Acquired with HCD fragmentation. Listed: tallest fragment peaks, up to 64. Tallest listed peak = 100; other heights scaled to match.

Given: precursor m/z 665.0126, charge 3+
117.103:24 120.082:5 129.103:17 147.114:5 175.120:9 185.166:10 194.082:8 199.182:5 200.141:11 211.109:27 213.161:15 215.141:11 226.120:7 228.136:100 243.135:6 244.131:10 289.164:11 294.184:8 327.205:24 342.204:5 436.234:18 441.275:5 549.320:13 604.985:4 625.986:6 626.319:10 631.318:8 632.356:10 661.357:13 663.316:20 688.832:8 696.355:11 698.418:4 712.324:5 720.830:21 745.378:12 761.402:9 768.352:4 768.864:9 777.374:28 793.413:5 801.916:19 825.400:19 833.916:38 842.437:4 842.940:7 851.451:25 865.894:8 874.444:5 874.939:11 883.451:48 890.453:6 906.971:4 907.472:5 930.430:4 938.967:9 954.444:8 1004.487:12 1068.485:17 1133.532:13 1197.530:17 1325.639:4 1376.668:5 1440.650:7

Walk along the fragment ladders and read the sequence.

Precursor: m/z 665.0126; charge: 3+; neutral mass: 1992.016 Da.

y series, C-terminal residue first, counted from water plus a proton (19.018):
y1 175.120: +156.102 = R
y2 289.164: +114.044 = N
y3 436.234: +147.070 = F
y4 549.320: +113.086 = L/I
y5 696.355: +147.035 = M(+15.99)
y6 825.400: +129.045 = E
y7 954.444: +129.044 = E
y8 1068.485: +114.041 = N
y9 1197.530: +129.045 = E
y11 1440.650: +243.120 = a gap that fits D + K, or G + W, or R + S (order open)
Step from the final y ion to the whole peptide (MH+): 552.37 = an unresolved gap

b fragments, read from the N-terminus, starting with one proton (1.007):
b2 228.136: +227.129 = a gap that fits A + R, or L/I + N, or Q + V (order open)
b3 327.205: +99.069 = V

The complement of y 1440.650 lies 226.18 from b 327.205: perhaps L/I + L/I

Together the steps give [227.129 Da]V[226.18 Da][243.120 Da]ENEEM[Oxidation]LFNR, with each open stretch written as its mass. Leu and Ile weigh the same, so both are written L.

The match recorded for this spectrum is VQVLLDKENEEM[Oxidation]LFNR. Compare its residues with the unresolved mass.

VQ weighs 227.127, for the gap of 227.129.
LL weighs 226.168, for the gap of 226.18.
DK weighs 243.122, for the gap of 243.120.
Whole peptide: calculated 1991.999 Da, measured 1992.016.

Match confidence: 99%
Peak identities:
228.136,b2
883.451,y14++
833.916,y13++
777.374,y12++
211.109,b2-NH3
851.451,y14-CH4SO++
327.205,b3
720.830,y11++
663.316,y10++
825.400,y6
801.916,y13-CH4SO++
436.234,y3
1068.485,y8
1197.530,y9
213.161,int. VL
549.320,y4
1133.532,y9-CH4SO
745.378,y12-CH4SO++
1004.487,y8-CH4SO
696.355,y5
289.164,y2
874.939,y14-NH3++
200.141,a2
632.356,y5-CH4SO
244.131,int. DK
185.166,int. VL-CO
938.967,y15-NH3++
175.120,y1
768.864,y12-NH3++
761.402,y6-CH4SO
688.832,y11-CH4SO++
631.318,y10-CH4SO++
954.444,y7
1440.650,y11
120.082,immonium F
874.444,y14-H2O++
712.324,y11-NH3++
441.275,int. VLLD
342.204,int. LLD